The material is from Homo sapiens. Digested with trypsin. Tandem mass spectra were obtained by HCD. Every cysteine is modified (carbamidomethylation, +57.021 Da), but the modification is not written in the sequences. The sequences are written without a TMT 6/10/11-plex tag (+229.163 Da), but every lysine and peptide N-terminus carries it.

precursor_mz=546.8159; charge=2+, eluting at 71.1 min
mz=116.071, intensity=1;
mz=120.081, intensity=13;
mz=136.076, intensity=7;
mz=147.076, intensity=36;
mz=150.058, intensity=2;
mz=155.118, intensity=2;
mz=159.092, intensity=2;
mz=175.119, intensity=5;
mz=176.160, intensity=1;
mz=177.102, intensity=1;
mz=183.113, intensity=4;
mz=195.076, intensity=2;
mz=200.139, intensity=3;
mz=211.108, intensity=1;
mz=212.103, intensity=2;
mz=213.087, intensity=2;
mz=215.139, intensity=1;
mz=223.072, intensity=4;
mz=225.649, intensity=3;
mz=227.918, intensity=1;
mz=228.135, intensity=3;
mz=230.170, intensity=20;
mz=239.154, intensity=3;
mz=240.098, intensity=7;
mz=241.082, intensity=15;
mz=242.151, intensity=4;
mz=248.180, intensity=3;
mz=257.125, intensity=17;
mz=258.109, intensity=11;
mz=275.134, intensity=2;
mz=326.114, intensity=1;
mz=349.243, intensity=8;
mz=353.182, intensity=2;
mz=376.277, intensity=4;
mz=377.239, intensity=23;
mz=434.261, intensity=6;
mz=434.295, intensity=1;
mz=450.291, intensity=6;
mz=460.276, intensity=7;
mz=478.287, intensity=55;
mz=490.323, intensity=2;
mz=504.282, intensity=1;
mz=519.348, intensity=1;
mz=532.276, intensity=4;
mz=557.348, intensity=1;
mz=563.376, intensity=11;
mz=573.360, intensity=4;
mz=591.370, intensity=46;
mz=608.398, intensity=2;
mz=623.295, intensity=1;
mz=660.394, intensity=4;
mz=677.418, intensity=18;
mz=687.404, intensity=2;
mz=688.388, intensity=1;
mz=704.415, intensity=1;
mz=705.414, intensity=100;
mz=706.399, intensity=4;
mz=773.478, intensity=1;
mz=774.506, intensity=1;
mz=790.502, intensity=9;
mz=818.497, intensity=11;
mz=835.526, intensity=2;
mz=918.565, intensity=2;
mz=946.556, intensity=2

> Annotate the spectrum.
y1 +Q 147.076
y2 +Q 275.134
b1 +F 377.239
b2 +T 478.287
b3 +L 591.370
b4 +N 705.414
b5 +L 818.497
b6 +Q 946.556
y2-H2O 257.125
y2-NH3 258.109
b2-H2O 460.276
b3-H2O 573.360
b4-H2O 687.404
b4-NH3 688.388
a1 349.243
a2 450.291
a3 563.376
a4 677.418
a5 790.502
a6 918.565
int LN-CO 200.139
int TL 215.139
int LN 228.135
int LQ 242.151
imm(F) 120.081
whole tag 230.170

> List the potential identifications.
1) FTLNLQQ (very strong, 99%)

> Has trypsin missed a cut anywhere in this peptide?
No missed cleavages.